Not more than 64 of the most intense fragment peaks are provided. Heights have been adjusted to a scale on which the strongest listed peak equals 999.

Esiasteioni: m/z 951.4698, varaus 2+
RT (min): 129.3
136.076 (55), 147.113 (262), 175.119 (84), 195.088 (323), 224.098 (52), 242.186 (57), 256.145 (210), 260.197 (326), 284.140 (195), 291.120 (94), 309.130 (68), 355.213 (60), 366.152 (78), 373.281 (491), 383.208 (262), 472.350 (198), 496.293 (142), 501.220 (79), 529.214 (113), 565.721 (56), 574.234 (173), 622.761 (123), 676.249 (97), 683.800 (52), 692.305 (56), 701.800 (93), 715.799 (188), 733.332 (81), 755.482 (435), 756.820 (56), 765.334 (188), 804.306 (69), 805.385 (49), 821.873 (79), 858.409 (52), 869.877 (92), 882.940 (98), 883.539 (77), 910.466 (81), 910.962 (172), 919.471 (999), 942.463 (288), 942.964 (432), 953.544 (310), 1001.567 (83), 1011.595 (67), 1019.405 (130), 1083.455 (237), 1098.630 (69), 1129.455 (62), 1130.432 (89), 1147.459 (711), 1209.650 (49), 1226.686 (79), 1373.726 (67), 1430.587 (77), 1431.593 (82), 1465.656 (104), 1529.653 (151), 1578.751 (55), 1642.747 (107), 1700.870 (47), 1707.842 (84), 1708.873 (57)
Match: HGNGYM[Oxidation]QSQQPWVLLK - 99%
PTMs: oxidation on M6
Chemical formula: C85H128N24O24S
Monoisotopic mass: 1900.9254 Da
Bonds covered: 15 of 15
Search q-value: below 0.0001
Taxon: Drosophila melanogaster
Stretches of unproven order: none
Labelled peaks: 147.113 (y1 +K); 260.197 (y2 +L); 373.281 (y3 +L); 472.350 (y4 +V); 755.482 (y6 +PW); 883.539 (y7 +Q); 1011.595 (y8 +Q); 1098.630 (y9 +S); 1226.686 (y10 +Q); 1373.726 (y11 +M[Oxidation]); 1707.842 (y14 +NGY); 882.940 (y15^2 +G); 195.088 (b2 +HG); 309.130 (b3 +N); 366.152 (b4 +G); 529.214 (b5 +Y); 676.249 (b6 +M[Oxidation]); 804.306 (b7 +Q); 1019.405 (b9 +SQ); 1147.459 (b10 +Q); 574.234 (b10^2); 622.761 (b11^2 +P); 1430.587 (b12 +W); 715.799 (b12^2); 1529.653 (b13 +V); 765.334 (b13^2); 1642.747 (b14 +L); 821.873 (b14^2); 242.186 (y2-H2O); 1209.650 (y10-NH3); 1700.870 (y15-CH4SO); 291.120 (b3-H2O); 1083.455 (b10-CH4SO); 1129.455 (b10-H2O); 1130.432 (b10-NH3); 565.721 (b10-NH3^2); 1465.656 (b13-CH4SO); 756.820 (b13-NH3^2); 1578.751 (b14-CH4SO); 501.220 (a5); 919.471 (p-CH4SO^2); 942.463 (p-H2O^2); 942.964 (p-NH3^2); 256.145 (internal-PW-CO); 284.140 (internal-PW); 383.208 (internal-PWV); 496.293 (internal-PWVL); 136.076 (imm. Y); 1431.593 (b12 isotope)

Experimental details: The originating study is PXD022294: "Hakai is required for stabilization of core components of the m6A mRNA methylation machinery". Organism(s): Drosophila melanogaster. The sample: strain: S2R+; material: cells; genotype: control knockdown (lacZ dsRNA). Protease used: trypsin. MS instrument: Q Exactive Plus | fragmentation: HCD.